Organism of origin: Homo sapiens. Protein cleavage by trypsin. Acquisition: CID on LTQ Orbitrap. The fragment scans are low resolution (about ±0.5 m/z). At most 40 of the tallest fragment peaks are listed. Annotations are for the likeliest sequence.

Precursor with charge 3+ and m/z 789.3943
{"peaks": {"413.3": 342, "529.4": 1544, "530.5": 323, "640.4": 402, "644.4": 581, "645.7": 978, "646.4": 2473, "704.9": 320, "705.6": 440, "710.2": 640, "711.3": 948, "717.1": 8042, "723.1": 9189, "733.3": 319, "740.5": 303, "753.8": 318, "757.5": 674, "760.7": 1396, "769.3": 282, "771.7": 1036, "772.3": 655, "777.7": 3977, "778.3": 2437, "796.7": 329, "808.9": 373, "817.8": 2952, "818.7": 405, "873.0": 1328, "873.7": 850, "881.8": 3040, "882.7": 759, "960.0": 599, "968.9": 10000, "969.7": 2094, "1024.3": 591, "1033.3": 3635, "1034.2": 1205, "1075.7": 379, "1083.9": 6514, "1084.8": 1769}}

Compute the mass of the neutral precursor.
2365.161 Da, which is the difference m/z − 1.00728 multiplied by 3.

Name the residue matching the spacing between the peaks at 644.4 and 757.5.
Gap 113.1: leucine or isoleucine (L/I), residue mass 113.1.

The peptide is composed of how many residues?
It contains 19 residues.

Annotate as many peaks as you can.
y4 (529.4), y5 +D (644.4), y6 +L (757.5), y10(2+) (645.7), y11(2+) +E (710.2), y12(2+) +T (760.7), y13(2+) +N (817.8), y14(2+) +Q (881.8), y15(2+) +C(pam) (968.9), y15(3+) (646.4), y16(2+) +E (1033.3), y17(2+) +T (1083.9), y17(3+) (723.1), b6 (733.3), b4-H2O (413.3), y4+i (530.5)

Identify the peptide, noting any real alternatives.
AETEC(pam)QNTEYQQLLDIKIR - 90%